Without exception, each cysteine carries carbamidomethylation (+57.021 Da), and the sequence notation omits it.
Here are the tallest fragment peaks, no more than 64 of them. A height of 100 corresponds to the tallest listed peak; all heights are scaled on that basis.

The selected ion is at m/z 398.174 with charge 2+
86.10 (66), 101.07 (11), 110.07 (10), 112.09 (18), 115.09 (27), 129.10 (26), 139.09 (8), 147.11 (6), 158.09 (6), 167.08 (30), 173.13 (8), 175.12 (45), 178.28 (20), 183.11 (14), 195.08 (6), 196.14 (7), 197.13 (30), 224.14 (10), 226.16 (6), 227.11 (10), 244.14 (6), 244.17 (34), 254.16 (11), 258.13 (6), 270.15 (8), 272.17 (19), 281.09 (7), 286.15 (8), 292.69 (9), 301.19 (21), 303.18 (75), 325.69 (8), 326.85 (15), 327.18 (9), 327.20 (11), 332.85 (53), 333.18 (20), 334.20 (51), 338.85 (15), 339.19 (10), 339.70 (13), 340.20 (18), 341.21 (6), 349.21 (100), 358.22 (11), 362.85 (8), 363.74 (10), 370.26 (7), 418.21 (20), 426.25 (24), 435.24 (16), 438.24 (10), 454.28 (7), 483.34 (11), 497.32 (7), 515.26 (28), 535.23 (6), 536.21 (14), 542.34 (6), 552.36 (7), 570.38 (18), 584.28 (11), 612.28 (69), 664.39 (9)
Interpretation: LS(+79.97)GEGPR (99%)
Chemical formula: C29H51N10O14P | Calculated monoisotopic mass: 794.3324 Da | Matched intensity: 19% | Backbone bonds with an ion: 3 of 6 | Precursor neutral mass: 794.333 Da | Residues whose order the peaks leave open: L1-S2, G3-G5
Ions assigned: 86.10 is imm(L/I) | 175.12 is y1 | 515.26 is y5 | 272.17 is y2 | 112.09 is imm(R-NH3) | 183.11 is b2-H3PO4 | 254.16 is y2-H2O | 584.28 is y6-H3PO4 | 281.09 is b2 | 158.09 is y1-NH3 | 258.13 is y5++

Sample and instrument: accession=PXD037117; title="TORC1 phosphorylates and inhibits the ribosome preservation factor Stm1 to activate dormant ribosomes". Species in the dataset: Saccharomyces cerevisiae and Homo sapiens. Sample conditions: extract: phosphopeptides (Fe(III)-IMAC enrichment). Instrument: Orbitrap Fusion Lumos.